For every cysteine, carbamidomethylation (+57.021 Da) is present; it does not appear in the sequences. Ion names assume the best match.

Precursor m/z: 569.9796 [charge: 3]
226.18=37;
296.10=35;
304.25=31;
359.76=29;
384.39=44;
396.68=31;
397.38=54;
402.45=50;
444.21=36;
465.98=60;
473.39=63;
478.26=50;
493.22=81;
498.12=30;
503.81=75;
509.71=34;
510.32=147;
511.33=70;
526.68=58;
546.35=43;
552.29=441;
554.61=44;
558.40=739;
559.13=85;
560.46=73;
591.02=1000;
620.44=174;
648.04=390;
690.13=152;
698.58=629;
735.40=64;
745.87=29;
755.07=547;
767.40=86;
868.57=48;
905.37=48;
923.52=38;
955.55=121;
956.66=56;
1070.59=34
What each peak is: y3 = 402.45, y4 = 473.39, y5 = 620.44, y7 = 868.57, y8 = 955.55, y8^2 = 478.26, y10^2 = 591.02, y11^2 = 648.04, y12^2 = 698.58, y13^2 = 755.07, y12-NH3^2 = 690.13, b5-H2O = 510.32, b7-H2O = 735.40, b9-H2O = 923.52, b10-H2O = 1070.59, b14^2 or y6 = 767.40, y8 iso1 = 956.66
Top hit: QAITNPQSTFFAVKR - 0.99
Molecular formula: C77H122N22O22
Monoisotopic mass: 1706.9104 Da
Intensity explained: 62%
Bond coverage: 9 of 14
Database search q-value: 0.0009
Observed mass: 1706.917 Da

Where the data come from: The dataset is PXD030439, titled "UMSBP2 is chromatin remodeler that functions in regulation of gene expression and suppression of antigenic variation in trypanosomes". The sample was obtained from Trypanosoma brucei. Recorded for this sample: material: cell lysate; treatment: affinity pull-down with TbUMSBP2 bait; extract: high-salt eluate, SDS-PAGE gel band, tryptic digest. Proteins were subjected to digestion with trypsin. Instrument: LTQ Orbitrap, CID. Expect fragment mass errors of up to 0.5 m/z.